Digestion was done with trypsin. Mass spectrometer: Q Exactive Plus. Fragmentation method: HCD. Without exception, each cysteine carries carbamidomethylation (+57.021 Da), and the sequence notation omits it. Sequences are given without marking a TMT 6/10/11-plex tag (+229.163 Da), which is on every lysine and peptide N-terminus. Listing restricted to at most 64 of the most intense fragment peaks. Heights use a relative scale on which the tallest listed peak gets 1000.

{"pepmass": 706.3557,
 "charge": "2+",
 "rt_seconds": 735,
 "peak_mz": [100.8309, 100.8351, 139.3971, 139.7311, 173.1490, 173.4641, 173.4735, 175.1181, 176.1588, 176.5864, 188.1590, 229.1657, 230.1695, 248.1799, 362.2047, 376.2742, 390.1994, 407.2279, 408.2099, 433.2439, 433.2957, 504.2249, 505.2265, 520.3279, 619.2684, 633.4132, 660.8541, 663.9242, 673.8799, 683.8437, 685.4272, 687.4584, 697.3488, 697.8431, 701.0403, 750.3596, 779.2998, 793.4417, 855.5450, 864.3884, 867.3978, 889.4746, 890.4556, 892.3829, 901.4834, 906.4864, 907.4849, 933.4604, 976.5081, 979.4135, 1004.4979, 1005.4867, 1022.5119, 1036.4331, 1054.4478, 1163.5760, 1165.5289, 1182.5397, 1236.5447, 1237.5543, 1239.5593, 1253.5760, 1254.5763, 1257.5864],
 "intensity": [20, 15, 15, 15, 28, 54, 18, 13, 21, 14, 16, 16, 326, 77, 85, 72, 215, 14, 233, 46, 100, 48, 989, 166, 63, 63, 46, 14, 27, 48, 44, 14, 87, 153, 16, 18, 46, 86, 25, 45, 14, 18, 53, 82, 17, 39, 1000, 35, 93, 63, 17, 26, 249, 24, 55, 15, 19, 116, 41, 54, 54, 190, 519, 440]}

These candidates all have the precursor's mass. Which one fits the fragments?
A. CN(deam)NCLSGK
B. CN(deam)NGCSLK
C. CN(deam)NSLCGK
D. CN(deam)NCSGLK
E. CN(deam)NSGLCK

Selected: A, CN(deam)NCLSGK.

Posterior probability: 0.99
Peak labels:
m/z 230.1695: whole tag
m/z 362.2047: a1
m/z 376.2742: y1
m/z 390.1994: b1
m/z 433.2957: y2
m/z 505.2265: b2
m/z 520.3279: y3
m/z 619.2684: b3
m/z 633.4132: y4
m/z 697.3488: prec-H2O++
m/z 697.8431: prec-NH3++
m/z 779.2998: b4
m/z 793.4417: y5
m/z 864.3884: a5
m/z 889.4746: y6-H2O
m/z 890.4556: y6-NH3
m/z 892.3829: b5
m/z 907.4849: y6
m/z 979.4135: b6
m/z 1004.4979: y7-H2O
m/z 1005.4867: y7-NH3
m/z 1022.5119: y7
m/z 1036.4331: b7